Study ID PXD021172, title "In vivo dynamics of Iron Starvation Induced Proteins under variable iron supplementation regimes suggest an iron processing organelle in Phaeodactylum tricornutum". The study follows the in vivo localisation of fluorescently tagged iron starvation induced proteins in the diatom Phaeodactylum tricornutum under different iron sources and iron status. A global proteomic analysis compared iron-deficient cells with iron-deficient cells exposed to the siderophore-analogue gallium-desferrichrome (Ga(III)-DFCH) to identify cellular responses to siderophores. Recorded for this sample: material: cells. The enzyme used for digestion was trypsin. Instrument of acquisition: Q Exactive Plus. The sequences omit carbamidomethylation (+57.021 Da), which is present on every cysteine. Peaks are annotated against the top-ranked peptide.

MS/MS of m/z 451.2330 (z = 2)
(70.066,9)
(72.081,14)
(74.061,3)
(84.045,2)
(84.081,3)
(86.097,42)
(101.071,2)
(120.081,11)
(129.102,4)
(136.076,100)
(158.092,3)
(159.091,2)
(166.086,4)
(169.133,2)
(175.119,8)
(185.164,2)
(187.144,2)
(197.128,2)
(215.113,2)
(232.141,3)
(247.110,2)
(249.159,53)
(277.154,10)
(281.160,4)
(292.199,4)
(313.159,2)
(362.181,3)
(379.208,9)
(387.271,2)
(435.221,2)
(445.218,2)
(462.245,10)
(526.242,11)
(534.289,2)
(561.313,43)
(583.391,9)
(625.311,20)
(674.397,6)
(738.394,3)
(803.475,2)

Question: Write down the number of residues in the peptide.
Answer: Residue count: 7.

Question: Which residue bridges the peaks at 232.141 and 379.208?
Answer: Gap: 147.067 | Match: phenylalanine (F) | Residue mass: 147.068

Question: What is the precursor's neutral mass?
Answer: 900.451 Da, obtained as 2 × (m/z − 1.00728).

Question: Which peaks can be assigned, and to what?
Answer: [(175.119, "y1 +R"), (232.141, "y2 +G"), (379.208, "y3 +F"), (526.242, "y4 +M(+15.99)"), (625.311, "y5 +V"), (313.159, "y5²⁺"), (738.394, "y6 +I"), (277.154, "b2 +YI"), (158.092, "y1-NH3"), (215.113, "y2-NH3"), (362.181, "y3-NH3"), (462.245, "y4-CH4SO"), (561.313, "y5-CH4SO"), (281.160, "y5-CH4SO²⁺"), (674.397, "y6-CH4SO"), (249.159, "a2"), (247.110, "internal-VM(+15.99)"), (72.081, "V immonium"), (86.097, "L/I immonium"), (120.081, "F immonium"), (136.076, "Y immonium")]

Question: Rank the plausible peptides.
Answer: YIVM(+15.99)FGR, near certain